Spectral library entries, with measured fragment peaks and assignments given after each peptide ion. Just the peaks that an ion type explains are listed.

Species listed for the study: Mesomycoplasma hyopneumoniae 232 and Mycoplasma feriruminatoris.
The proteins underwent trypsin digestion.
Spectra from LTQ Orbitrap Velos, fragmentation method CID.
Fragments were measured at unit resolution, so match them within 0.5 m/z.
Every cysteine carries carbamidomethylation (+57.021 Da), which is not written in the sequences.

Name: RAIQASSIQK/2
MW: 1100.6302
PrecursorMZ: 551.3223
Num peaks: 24
257.19 10 y2-18
258.20 30 y2-17
275.26 9 y2
341.31 7 b3
388.37 5 y3
469.40 26 b4
470.40 7 b4+i
475.37 7 y4
512.42 21 a5
562.46 5 y5
599.43 4 a6
609.48 7 b6-18
627.44 22 b6
633.47 6 y6
696.43 31 b7-18
714.43 45 b7
715.45 20 b7+i
809.56 7 b8-18
827.53 100 b8
828.56 38 b8+i
938.67 6 b9-17
939.65 4 b9-17+i
955.64 59 b9
956.59 42 b9+i
Assignment confidence: confident